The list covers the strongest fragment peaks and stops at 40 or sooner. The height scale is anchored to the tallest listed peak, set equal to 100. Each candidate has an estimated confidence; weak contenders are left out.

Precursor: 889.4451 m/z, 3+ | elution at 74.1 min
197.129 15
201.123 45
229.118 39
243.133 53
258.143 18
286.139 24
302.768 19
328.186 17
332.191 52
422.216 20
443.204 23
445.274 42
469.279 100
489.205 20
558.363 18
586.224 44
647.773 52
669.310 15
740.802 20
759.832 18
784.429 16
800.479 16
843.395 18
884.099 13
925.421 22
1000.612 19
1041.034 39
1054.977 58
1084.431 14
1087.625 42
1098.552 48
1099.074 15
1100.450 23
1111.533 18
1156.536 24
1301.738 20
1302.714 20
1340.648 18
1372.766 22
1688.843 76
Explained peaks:
1054.977: b20++
243.133: internal IE
647.773: b12++
332.191: y3
1098.552: y21++
201.123: internal SI
586.224: b5
445.274: y4
1087.625: y10
1041.034: y20++
286.139: internal ADV
1100.450: b11
1372.766: y13
1301.738: y12
740.802: b14++
1000.612: y9
258.143: y2-NH3
558.363: y5
1111.533: b21++
800.479: y7
Top candidate: AFDHDGAGSIEH[+57.0215]ADVSSILEILGQK (70%)
Measured neutral mass: 2665.313 Da

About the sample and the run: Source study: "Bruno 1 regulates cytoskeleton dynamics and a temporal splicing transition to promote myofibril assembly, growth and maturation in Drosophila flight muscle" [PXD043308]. Derived from Drosophila melanogaster. Sample conditions: material: flight muscle. Proteins were subjected to digestion with trypsin. The instrument was Q Exactive HF, and the fragmentation method was HCD.